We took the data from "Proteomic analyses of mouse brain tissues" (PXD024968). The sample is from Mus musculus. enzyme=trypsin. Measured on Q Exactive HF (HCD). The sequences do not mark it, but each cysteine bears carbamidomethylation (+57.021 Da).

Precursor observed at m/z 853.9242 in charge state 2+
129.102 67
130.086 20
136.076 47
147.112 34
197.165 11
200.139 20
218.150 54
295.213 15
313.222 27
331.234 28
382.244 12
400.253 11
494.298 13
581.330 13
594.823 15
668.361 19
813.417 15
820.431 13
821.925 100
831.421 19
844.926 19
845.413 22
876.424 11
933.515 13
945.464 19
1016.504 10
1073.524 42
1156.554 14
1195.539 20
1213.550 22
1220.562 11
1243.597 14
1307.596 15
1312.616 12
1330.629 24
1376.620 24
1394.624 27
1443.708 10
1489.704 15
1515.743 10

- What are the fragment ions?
  y(1) at 147.112; y(2) at 218.150; y(3) at 331.234; y(4) at 494.298; y(5) at 581.330; y(6) at 668.361; y(7) at 831.421; y(8) at 945.464; y(9) at 1016.504; y(10) at 1073.524; y(11) at 1220.562; y(12) at 1307.596; y(13) at 1394.624; b(2) at 200.139; b(3) at 313.222; b(4) at 400.253; b(9) at 876.424; b(12) at 1213.550; b(13) at 1376.620; b(14) at 1489.704; y(1)-H2O at 129.102; y(1)-NH3 at 130.086; y(7)-H2O at 813.417; y(12)-CH4SO at 1243.597; y(13)-CH4SO at 1330.629; y(14)-CH4SO at 1443.708; b(3)-H2O at 295.213; b(4)-H2O at 382.244; b(12)-H2O at 1195.539; b(13)-CH4SO at 1312.616; precursor-CH4SO 2+ at 821.925; precursor-H2O 2+ at 844.926; precursor-NH3 2+ at 845.413; Y immonium at 136.076

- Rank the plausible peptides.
  KALSSM(ox)GANYSSYLAK - 0.99

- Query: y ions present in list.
  y1, y2, y3, y4, y5, y6, y7, y8, y9, y10, y11, y12 and y13.

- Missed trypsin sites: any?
  No cut occurred after K1, so the count is 1.

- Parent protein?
  Troponin T, fast skeletal muscle (Tnnt3, Q9QZ47), residues 159 to 174.